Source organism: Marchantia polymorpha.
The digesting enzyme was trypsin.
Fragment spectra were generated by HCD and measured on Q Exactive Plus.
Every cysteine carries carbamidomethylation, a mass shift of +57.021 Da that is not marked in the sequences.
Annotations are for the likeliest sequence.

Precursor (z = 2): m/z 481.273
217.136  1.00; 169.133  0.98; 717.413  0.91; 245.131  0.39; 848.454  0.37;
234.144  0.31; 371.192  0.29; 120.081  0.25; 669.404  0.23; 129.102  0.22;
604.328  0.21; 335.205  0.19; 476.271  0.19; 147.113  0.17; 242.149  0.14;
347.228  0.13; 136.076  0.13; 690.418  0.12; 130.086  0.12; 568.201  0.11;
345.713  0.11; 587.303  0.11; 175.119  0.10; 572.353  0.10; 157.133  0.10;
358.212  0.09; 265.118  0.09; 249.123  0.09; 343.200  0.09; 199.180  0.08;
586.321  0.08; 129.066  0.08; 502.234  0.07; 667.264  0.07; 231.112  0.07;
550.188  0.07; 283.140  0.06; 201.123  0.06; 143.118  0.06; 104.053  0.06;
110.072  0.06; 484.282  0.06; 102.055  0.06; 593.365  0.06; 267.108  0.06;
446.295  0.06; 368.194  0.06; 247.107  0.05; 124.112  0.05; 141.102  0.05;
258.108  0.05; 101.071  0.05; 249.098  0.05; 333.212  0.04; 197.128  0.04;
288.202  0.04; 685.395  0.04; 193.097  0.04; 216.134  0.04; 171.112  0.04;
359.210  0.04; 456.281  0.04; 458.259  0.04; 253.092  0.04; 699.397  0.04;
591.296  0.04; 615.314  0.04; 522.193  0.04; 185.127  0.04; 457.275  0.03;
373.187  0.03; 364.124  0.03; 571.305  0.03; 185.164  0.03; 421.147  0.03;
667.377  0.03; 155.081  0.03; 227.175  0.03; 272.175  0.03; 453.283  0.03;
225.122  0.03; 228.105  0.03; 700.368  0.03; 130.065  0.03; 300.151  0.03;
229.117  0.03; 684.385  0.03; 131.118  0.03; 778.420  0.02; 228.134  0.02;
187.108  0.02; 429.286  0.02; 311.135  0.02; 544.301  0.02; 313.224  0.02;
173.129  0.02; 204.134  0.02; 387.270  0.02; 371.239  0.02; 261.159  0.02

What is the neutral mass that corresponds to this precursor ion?
The calculation (m/z − 1.00728) × 2 returns 960.531 Da.

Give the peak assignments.
147.113  y1+ +K
234.144  y2+ +S
347.228  y3+ +I
476.271  y4+ +E
604.328  y5+ +Q
717.413  y6+ +L
359.210  y6++
848.454  y7+ +M
245.131  b2+ +LM
358.212  b3+ +L
615.314  b5+ +QE
129.102  y1-H2O+
130.086  y1-NH3+
216.134  y2-H2O+
458.259  y4-H2O+
586.321  y5-H2O+
587.303  y5-NH3+
699.397  y6-H2O+
217.136  a2+
173.129  internal-IS-CO
201.123  internal-IS
242.149  internal-LQ
258.108  internal-QE
371.192  internal-LQE
373.187  internal-MLQ
502.234  internal-MLQE
101.071  imm. Q
102.055  imm. E
104.053  imm. M

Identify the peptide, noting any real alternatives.
LMLQEISK, probability 0.99
Likely interfering peptide: EHDGEVSPFLVSK, 3+, precursor 481.91. Ions: b2+ 267.108, y3+ 333.212, y4+ 446.295, b5+ 568.201, y5+ 593.365, b6+ 667.264, y6+ 690.418